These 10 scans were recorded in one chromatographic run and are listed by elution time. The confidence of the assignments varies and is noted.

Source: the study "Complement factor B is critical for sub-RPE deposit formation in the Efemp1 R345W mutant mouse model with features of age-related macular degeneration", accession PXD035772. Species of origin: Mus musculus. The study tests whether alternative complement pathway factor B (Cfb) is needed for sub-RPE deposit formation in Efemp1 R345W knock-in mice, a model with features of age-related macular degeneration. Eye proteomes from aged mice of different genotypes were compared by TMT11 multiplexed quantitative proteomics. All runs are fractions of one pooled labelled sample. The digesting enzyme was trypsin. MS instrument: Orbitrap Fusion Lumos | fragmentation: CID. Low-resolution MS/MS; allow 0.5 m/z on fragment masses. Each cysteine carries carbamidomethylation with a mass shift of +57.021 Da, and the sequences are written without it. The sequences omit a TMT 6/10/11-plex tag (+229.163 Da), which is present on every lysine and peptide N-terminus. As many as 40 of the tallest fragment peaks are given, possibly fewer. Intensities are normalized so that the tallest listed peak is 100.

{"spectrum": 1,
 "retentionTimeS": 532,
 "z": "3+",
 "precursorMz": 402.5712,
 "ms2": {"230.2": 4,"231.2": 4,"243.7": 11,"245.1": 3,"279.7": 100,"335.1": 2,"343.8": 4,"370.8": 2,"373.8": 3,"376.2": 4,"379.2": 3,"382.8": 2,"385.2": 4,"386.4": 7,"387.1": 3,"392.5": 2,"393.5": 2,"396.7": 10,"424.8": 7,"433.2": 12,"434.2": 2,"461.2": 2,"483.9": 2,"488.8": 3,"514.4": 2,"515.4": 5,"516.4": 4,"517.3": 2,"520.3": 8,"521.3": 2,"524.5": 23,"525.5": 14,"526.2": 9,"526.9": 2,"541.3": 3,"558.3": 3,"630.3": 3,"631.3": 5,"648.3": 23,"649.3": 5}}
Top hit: RGN[Deamidated]QSGK
Conf.: confident
Modified residues: deamidation on N3
Protein's organism: Mus musculus
What each peak is: 376.2 y1, 433.2 y2, 520.3 y3, 648.3 y4, 386.4 b1, 558.3 b3, 279.7 b3²⁺, 343.8 b4²⁺, 541.3 b3-NH3, 396.7 parent-H2O³⁺, 434.2 y2 M+1, 521.3 y3 M+1, 649.3 y4 M+1

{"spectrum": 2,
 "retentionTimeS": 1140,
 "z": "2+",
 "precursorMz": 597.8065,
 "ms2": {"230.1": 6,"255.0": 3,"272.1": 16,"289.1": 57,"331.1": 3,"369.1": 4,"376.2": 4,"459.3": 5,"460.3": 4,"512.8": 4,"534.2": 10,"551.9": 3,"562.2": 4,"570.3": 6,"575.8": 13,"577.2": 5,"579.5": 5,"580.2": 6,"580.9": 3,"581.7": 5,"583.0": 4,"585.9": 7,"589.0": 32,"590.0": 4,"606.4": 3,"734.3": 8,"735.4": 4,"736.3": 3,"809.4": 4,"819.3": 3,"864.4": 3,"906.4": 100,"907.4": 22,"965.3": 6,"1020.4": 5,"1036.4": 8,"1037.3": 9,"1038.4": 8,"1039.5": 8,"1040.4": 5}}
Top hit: TQFQGN[Deamidated]NR
Conf.: confident
Modified residues: deamidation on N6
Protein's organism: Mus musculus
What each peak is: 289.1 y2, 864.4 y7, 331.1 b1, 459.3 b2, 606.4 b3, 734.3 b4, 906.4 b6, 1020.4 b7, 272.1 y2-NH3, 589.0 parent-H2O²⁺, 735.4 b4 M+1, 907.4 b6 M+1

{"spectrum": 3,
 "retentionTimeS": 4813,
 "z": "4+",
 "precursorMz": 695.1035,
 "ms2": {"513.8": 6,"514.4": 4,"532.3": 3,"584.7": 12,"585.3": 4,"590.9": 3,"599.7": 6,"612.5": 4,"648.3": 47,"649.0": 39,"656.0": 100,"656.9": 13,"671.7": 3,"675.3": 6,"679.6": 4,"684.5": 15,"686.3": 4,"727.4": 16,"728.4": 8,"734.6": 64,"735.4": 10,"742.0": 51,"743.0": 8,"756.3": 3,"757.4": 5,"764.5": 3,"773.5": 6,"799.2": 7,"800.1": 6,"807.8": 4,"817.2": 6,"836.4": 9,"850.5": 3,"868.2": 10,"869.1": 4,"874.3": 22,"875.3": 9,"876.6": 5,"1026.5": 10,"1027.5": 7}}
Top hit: GSTGPAGIRGPN[Deamidated]GDAGRP[Oxidation]GEPGLMGPR
Conf.: probable
Could also be: GSTGPAGIRGPN[Deamidated]GDAGRPGEP[Oxidation]GLMGPR (unlikely)
Localization is not certain.
Modified residues: deamidation on N12 and oxidation on P18
Protein's organism: Mus musculus
What each peak is for the first candidate: 727.4 y7, 656.0 y13²⁺, 742.0 y15²⁺, 532.3 b4, 757.4 b7, 648.3 b12²⁺, 734.6 b14²⁺, 684.5 b20³⁺, 836.4 b25³⁺, 584.7 y18³⁺ or b17³⁺, 1026.5 y10 or b9, 728.4 y7 M+1

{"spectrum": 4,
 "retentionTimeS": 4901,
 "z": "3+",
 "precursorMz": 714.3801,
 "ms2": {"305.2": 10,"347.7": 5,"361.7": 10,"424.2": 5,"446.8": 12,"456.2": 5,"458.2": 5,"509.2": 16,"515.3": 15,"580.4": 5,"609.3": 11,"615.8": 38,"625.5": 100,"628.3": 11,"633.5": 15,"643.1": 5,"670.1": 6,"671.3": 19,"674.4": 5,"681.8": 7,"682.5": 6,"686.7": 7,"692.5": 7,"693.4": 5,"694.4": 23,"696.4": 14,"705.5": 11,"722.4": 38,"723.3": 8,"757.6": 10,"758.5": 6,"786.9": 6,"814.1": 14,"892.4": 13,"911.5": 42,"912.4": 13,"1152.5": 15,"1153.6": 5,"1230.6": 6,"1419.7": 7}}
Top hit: GHQGLP[Oxidation]GPP[Oxidation]GAP[Oxidation]GLIGPEGR
Conf.: likely
What each peak is: 458.2 y4, 515.3 y5, 628.3 y6, 911.5 y9, 456.2 y9²⁺, 1152.5 y12, 625.5 y13²⁺, 1419.7 y15, 424.2 b2, 609.3 b4, 305.2 b4²⁺, 722.4 b5, 361.7 b5²⁺, 892.4 b7, 446.8 b7²⁺, 580.4 b10²⁺, 1230.6 b11, 615.8 b11²⁺, 757.6 b14²⁺, 814.1 b15²⁺, 694.4 a5, 912.4 y9 M+1, 1153.6 y12 M+1

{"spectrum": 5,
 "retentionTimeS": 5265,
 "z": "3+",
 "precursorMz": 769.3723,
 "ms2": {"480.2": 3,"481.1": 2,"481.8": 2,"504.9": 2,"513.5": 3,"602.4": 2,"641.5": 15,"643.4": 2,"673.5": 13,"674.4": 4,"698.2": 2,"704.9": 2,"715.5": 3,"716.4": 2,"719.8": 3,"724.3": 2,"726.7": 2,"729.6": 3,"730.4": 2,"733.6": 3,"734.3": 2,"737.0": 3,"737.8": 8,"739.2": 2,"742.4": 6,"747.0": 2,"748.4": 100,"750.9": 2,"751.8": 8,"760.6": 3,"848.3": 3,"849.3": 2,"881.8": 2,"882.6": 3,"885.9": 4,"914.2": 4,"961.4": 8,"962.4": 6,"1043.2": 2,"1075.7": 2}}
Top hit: QMARP[Oxidation]GGEGTDLPVGDW[Dioxidation]SR
Conf.: unlikely
What each peak is: 480.2 y3, 848.3 y7, 961.4 y8, 734.3 y6-NH3, 673.5 b11²⁺ or y12-H2O²⁺, 849.3 y7 M+1

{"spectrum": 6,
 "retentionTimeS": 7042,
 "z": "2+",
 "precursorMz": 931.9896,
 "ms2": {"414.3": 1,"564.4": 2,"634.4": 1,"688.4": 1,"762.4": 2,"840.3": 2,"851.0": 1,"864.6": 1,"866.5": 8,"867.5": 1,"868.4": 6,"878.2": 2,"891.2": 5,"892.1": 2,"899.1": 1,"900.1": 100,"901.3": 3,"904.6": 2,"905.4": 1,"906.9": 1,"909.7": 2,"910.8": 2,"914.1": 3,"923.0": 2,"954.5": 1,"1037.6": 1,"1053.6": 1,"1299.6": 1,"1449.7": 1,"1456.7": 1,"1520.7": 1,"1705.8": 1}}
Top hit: LAGYQM[Oxidation]NFETSK
Conf.: probable
Modified residues: oxidation on M6
Protein's organism: Mus musculus
Specificity: one end was not made by the enzyme
What each peak is: 564.4 y3, 414.3 b2, 634.4 b4, 762.4 b5, 923.0 parent-H2O²⁺

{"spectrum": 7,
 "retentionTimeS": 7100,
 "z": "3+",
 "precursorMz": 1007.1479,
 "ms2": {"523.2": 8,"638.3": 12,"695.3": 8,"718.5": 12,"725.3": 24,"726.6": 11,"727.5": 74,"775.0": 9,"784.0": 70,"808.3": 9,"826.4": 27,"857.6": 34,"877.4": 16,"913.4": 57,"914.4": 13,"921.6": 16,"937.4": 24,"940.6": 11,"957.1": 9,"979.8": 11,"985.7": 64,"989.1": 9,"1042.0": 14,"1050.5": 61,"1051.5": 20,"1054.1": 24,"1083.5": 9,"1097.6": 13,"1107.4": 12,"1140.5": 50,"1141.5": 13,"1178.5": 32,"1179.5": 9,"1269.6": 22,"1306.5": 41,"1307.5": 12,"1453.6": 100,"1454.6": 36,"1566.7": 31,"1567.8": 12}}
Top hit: no confident match

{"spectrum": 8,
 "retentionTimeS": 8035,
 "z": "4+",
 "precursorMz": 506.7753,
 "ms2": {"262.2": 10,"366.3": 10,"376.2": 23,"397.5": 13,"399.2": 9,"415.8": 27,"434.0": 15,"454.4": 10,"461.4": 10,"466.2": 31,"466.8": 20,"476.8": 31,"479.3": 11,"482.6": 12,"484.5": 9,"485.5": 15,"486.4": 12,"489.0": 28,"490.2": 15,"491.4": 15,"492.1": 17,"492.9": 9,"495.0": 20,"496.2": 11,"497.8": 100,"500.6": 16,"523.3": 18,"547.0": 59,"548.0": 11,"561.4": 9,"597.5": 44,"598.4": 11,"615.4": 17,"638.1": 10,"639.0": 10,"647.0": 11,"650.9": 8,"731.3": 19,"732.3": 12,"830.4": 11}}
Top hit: DGSLEVTGQLGDVM[Oxidation]K via the M+1 peak
Conf.: confident
Modified residues: oxidation on M14
Protein's organism: Mus musculus
What each peak is: 376.2 y1, 523.3 y2, 262.2 y2²⁺, 454.4 y6²⁺, 547.0 y8²⁺, 597.5 y9²⁺, 647.0 y10²⁺, 731.3 b5, 830.4 b6, 466.2 b7²⁺, 495.0 b8²⁺, 615.4 b10²⁺

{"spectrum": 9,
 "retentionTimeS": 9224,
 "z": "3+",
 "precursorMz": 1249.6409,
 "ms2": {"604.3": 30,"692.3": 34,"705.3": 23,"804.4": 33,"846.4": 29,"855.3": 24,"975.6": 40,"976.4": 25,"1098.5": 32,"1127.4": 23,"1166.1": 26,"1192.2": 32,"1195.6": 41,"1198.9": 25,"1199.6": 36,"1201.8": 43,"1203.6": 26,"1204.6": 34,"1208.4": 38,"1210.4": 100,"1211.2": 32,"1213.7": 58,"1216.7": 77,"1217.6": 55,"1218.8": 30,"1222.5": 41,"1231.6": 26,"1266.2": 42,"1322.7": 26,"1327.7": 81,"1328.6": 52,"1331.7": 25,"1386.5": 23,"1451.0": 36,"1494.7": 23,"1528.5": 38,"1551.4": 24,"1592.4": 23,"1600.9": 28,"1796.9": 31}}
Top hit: FEGEPATHTQPGVQLQSN[Deamidated]TYDLQESNVGLK
Conf.: unlikely
Could also be: FEGEPATHTQPGVQ[Deamidated]LQSNTYDLQESNVGLK (unlikely); FEGEPATHTQPGVQLQ[Deamidated]SNTYDLQESNVGLK (unlikely); FEGEPATHTQ[Deamidated]PGVQLQSNTYDLQESNVGLK (unlikely)
Localization is not certain.
What each peak is for the first candidate: 975.6 y7, 1216.7 y9, 1331.7 y10, 1210.4 y20²⁺, 1528.5 y26²⁺, 692.3 b4, 1098.5 b8, 1199.6 b9, 1327.7 b10, 855.3 b14²⁺, 1127.4 b19²⁺, 1208.4 b20²⁺, 1266.2 b21²⁺, 1322.7 b22²⁺, 1386.5 b23²⁺, 1451.0 b24²⁺, 1592.4 b27-H2O²⁺, 1494.7 b25²⁺ or y11, 976.4 y7 M+1, 1217.6 y9 M+1, 1328.6 b10 M+1

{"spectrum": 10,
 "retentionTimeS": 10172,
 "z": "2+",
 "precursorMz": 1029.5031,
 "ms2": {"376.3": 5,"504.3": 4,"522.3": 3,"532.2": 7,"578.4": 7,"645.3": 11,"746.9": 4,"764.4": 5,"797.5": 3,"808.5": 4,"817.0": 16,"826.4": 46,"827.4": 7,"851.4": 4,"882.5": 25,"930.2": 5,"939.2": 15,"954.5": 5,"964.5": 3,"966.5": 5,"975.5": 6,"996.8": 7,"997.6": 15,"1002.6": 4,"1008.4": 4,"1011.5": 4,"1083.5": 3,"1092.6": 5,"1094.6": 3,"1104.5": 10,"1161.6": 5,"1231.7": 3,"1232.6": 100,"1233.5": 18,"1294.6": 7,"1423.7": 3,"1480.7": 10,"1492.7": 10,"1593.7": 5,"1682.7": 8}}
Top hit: AVDGM[Oxidation]QQEGAPYTGILY
Conf.: probable
Modified residues: oxidation on M5
Protein's organism: Mus musculus
Specificity: one end was not made by the enzyme
What each peak is: 826.4 y7, 954.5 y9, 1083.5 y10, 975.5 b7, 1104.5 b8, 1161.6 b9, 1232.6 b10, 1492.7 b12, 1593.7 b13, 808.5 y7-H2O, 827.4 y7 M+1, 1233.5 b10 M+1